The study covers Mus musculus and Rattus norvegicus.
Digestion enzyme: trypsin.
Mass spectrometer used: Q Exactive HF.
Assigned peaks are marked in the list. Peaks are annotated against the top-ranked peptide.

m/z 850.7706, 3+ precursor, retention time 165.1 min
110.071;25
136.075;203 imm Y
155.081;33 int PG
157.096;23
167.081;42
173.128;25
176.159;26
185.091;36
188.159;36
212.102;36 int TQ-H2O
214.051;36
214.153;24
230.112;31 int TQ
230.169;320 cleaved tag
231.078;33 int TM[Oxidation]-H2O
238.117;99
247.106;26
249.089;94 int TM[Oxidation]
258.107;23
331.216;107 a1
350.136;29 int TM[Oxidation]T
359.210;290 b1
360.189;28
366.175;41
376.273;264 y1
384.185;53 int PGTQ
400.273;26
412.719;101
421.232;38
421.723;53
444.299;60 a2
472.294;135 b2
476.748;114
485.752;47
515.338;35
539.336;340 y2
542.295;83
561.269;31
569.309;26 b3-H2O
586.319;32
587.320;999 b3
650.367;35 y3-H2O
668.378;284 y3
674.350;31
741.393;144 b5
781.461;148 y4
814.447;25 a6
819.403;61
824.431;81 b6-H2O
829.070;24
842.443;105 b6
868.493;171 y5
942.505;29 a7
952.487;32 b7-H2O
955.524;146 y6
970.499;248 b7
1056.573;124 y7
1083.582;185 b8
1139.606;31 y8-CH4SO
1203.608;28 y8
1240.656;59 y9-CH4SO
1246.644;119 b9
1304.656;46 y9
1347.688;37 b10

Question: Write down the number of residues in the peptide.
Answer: 18 residues.

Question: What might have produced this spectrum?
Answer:
#1 [TMT6plex]-EIDPGTQLYTM[Oxidation]TSSLEYK[TMT6plex] (0.99)

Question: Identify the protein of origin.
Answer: CD166 antigen (Alcam, O35112, Rattus norvegicus), residues 191 to 208.

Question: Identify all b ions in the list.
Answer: b1, b2, b3, b5, b6, b7, b8, b9 and b10.

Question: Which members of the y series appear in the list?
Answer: y1, y2, y3, y4, y5, y6, y7, y8 and y9.

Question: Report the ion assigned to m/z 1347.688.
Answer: At m/z 1347.688 the ion is b10, which denotes the first 10 residues (EIDPGTQLYT), charge 1+.